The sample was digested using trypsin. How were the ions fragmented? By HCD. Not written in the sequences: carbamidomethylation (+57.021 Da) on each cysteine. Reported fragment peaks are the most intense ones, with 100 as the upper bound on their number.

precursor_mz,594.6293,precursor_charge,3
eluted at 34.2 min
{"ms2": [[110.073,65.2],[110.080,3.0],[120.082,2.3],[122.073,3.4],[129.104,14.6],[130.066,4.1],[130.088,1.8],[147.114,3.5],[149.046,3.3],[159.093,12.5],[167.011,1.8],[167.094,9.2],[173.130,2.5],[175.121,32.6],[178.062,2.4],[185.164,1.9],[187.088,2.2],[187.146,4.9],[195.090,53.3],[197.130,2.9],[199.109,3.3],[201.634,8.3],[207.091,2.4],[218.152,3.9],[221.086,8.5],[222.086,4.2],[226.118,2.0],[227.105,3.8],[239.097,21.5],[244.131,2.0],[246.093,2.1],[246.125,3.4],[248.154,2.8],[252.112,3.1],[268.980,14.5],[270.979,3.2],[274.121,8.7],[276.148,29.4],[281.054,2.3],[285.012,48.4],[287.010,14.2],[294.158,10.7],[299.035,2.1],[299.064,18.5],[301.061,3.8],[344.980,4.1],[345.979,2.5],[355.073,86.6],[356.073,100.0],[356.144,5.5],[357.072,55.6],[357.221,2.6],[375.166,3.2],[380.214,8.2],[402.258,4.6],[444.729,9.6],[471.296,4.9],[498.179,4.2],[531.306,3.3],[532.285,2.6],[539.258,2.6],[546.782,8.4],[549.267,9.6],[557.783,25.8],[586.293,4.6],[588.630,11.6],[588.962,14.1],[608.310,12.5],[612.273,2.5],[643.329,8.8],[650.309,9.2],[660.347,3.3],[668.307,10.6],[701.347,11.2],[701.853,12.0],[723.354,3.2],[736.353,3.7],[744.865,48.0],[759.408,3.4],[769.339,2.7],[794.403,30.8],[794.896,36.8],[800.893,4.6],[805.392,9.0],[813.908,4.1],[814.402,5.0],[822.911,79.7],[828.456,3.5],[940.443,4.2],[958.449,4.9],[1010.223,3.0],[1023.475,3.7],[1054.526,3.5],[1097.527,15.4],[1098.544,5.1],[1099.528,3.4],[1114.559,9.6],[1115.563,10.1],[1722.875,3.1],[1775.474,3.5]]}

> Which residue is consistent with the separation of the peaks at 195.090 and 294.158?
A difference of 99.068 is observed; it matches valine (V), residue mass 99.068.

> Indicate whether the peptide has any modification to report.
Nope.

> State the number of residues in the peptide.
The peptide has 15 residues.

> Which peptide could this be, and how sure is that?
HGVSWTPEEVEEARR
Reliability: almost certain, 99%

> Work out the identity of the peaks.
110.073 is immonium H | 159.093 is immonium W | 167.094 is a2 | 175.121 is y1 | 195.090 is b2 | 199.109 is int. TP | 201.634 is y3++ | 227.105 is int. PE | 244.131 is int. GVS | 246.125 is int. SW-CO | 274.121 is int. SW | 276.148 is b3-H2O | 294.158 is b3 | 380.214 is y6++ | 402.258 is y3 | 444.729 is y7++ | 531.306 is y4 | 549.267 is b5-H2O | 557.783 is y9++ | 588.630 is parent-H2O+++ | 588.962 is parent-H2O+++ iso1 | 608.310 is y10++ | 643.329 is y5-NH3 | 650.309 is b6-H2O | 660.347 is y5 | 701.347 is y11++ | 701.853 is y11++ iso1 | 736.353 is y12-NH3++ | 744.865 is y12++ | 794.403 is y13++ | 813.908 is y14-H2O++ | 814.402 is y14-NH3++ | 822.911 is y14++ | 1023.475 is b9 | 1097.527 is y9-NH3 | 1114.559 is y9 | 1115.563 is y9 iso1

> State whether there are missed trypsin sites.
1 left uncut: after R14.